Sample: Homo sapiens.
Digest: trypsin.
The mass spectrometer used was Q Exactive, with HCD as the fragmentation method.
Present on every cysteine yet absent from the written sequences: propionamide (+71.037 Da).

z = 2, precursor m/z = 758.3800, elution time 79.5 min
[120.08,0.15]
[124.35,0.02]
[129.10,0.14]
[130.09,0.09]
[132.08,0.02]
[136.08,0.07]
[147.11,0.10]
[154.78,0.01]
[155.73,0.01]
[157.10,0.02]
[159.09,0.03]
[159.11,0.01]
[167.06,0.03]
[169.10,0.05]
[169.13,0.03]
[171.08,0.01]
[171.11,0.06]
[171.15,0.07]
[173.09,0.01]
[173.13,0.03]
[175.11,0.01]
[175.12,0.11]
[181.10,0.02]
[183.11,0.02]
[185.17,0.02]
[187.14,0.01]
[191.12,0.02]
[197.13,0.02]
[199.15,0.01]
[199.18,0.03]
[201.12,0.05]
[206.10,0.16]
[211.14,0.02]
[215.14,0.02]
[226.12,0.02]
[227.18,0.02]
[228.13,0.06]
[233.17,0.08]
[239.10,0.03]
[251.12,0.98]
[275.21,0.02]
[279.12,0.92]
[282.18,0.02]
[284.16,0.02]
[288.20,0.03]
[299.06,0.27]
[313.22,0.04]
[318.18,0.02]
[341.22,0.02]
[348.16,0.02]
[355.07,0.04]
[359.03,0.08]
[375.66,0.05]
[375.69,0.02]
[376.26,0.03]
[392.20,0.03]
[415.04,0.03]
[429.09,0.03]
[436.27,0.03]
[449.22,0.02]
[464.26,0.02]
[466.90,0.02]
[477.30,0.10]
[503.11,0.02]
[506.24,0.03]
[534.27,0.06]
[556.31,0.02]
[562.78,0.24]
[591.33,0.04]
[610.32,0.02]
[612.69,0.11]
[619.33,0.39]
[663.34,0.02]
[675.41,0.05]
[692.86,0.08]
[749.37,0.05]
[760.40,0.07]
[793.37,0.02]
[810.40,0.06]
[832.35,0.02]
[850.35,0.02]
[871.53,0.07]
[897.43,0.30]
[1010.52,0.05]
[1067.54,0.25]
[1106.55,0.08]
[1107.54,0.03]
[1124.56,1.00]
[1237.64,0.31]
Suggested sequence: MFIGGLSW(diox)DTTKK
Est. probability: 90%
Monoisotopic mass: 1514.7439 Da
Precursor mass error: +1.0 ppm
Explained intensity: 74%
Bonds covered: 11 of 12
Observed mass: 1514.745 Da
Labelled peaks: immonium F (120.08); y1-18 (129.10); y1-17 (130.09); y1 (147.11); immonium W (159.09); internal IG (171.11); internal LS-28 (173.13); internal LS-18 (183.11); internal LS (201.12); internal IGG (228.13); a2 (251.12); y2 (275.21); b2 (279.12); internal FIG (318.18); internal IGGL (341.22); y3 (376.26); b3 (392.20); b4 (449.22); y4 (477.30); b5 (506.24); y9(2+) (534.27); y10(2+) (562.78); a6 (591.33); y11-18(2+) (610.32); b6 (619.33); y12(2+) (692.86); p-18(2+) (749.37); y6-17 (793.37); y6 (810.40); y7 (897.43); y8 (1010.52); y9 (1067.54); y10-18 (1106.55); y10-17 (1107.54); y10 (1124.56); y11 (1237.64)